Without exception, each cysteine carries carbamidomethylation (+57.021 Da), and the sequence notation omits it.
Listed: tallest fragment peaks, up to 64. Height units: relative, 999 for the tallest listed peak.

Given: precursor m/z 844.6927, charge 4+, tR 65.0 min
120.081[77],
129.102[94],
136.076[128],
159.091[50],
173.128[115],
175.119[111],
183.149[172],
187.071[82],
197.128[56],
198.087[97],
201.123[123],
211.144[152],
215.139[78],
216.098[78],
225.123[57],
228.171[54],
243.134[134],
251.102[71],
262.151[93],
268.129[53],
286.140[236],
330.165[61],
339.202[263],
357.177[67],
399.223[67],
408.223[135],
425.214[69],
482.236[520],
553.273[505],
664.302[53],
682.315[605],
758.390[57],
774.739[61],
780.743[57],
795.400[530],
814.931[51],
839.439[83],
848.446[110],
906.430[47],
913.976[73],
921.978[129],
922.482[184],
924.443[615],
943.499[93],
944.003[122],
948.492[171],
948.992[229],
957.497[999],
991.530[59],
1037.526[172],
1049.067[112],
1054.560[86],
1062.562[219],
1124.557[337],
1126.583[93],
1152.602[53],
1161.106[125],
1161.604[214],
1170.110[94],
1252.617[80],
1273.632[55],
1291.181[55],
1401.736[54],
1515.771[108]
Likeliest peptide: EGVINKDINGVVRWDFAPLQSLELEAGYSR 99%
Mods: none
Formula: C151H235N41O47
Calculated mass: 3374.7259 Da
Mass error: +4.7 ppm
Explained intensity: 86%
Taxon: Escherichia coli
Observed mass: 3374.742 Da
Residues the ladder does not order: E1-G2, N5-D15, P18-L19
Fragment ions:
120.081: Imm-F
136.076: Imm-Y
159.091: Imm-W
173.128: internal-SL-CO
175.119: y1
183.149: internal-PL-CO
187.071: b2
198.087: internal-QS-H2O
201.123: internal-SL
211.144: internal-PL
215.139: internal-LE-CO
216.098: internal-QS
225.123: internal-LE-H2O
243.134: internal-LE
251.102: internal-YS
262.151: y2
268.129: b3-H2O
286.140: b3
330.165: internal-SLE
339.202: internal-PLQ
399.223: b4
425.214: y3
482.236: y4
553.273: y5
664.302: y6-H2O
682.315: y6
758.390: y14-H2O(2+)
795.400: y7
839.439: b15-H2O(2+)
848.446: b15(2+)
906.430: y8-H2O
921.978: b16(2+)
922.482: b16(2+) 13C
924.443: y8
948.492: b17-H2O(2+)
948.992: b17-NH3(2+)
957.497: b17(2+)
1037.526: y9
1062.562: b19(2+)
1124.557: y10
1161.106: b21-H2O(2+)
1161.604: b21-NH3(2+)
1170.110: b21(2+)
1252.617: y11
1291.181: b23(2+)
1515.771: y14-H2O

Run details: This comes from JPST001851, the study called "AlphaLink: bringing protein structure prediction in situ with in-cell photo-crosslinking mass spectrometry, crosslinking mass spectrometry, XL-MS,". Sample organism: Escherichia coli. Photo-leucine labelled E. coli UV-crosslinked in cells; membrane enrichment, SDS-PAGE in-gel trypsin digestion, SCX then SEC fractionation; C18 nanoLC on Orbitrap Fusion Lumos, DDA, decision-tree HCD, Orbitrap MS2. Sample conditions: run type: fraction series; strain: K12; material: cells; treatment: photo-leucine labelling and in-cell UV crosslinking; dose: 0.75 mM photo-leucine; time: 22 h growth; medium: M9 minimal medium with 0.2% glucose; extract: membrane fraction, crosslinked peptides enriched by SCX and SEC; fraction: SCX18_SEC6. The protease used was trypsin. Data were collected on Orbitrap Fusion Lumos.